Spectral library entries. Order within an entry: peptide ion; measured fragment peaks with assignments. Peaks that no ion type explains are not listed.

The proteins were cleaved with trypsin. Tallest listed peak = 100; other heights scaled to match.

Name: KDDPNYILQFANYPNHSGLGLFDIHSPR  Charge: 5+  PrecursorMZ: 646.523
101.0702;16 [imm Q]
110.0710;15 [imm H]
120.0806;62 [imm F]
136.0755;54 [imm Y]
186.0876;8 [int AN]
212.1036;8 [int PN]
242.1496;17 [int LQ]
272.1743;16 [y2+]
333.1560;10 [int FAN]
496.2628;16 [y4+]
570.2514;40 [b5+]
609.3486;24 [y5+]
673.3225;7 [b17+++]
716.2886;13 [b6-NH3+]
724.3729;26 [y6+]
733.3148;100 [b6+]
829.3737;7 [b7-NH3+]
846.3998;57 [b7+]
871.4391;26 [y7+]
959.4800;16 [b8+]
1041.5483;23 [y9+]
1087.5446;10 [b9+]
1211.6555;17 [y11+]
1298.6853;18 [y12+]
1417.7208;9 [y13-H2O+]
1549.7889;9 [y14+]
1629.8090;24 [y15-NH3+]
1646.8398;92 [y15+]
1809.9020;28 [y16+]
1923.9447;12 [y17+]
1994.9756;48 [y18+]
2142.0571;40 [y19+]
2252.1030;32 [y20-H2O+]
Conf.: firm

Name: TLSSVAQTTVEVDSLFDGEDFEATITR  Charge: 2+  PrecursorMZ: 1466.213
212.1039;3 [int QT-H2O]
215.1391;20 [b2+]
230.1137;5 [int QT]
276.1671;17 [y2+]
284.1617;7 [b3-H2O+]
302.1737;8 [b3+]
345.1768;7 [int SSVA]
371.1927;22 [b4-H2O+]
460.2802;9 [a5+]
470.2622;25 [b5-H2O+]
488.2741;10 [b5+]
490.2999;19 [y4+]
541.2971;19 [b6-H2O+]
559.3132;9 [b6+]
561.3365;32 [y5+]
669.3567;16 [b7-H2O+]
687.3707;16 [b7+]
690.3786;18 [y6+]
770.4081;13 [b8-H2O+]
788.4158;14 [b8+]
837.4478;47 [y7+]
871.4550;15 [b9-H2O+]
889.4670;4 [b9+]
952.4818;41 [y8+]
970.5226;17 [b10-H2O+]
1081.5271;11 [y9+]
1099.5602;8 [b11-H2O+]
1117.5703;9 [b11+]
1138.5365;100 [y10+]
1253.5599;48 [y11+]
1400.6349;71 [y12+]
1513.7200;20 [y13+]
1600.7473;48 [y14+]
1715.7885;51 [y15+]
1814.8558;30 [y16+]
1943.8953;31 [y17+]
Conf.: firm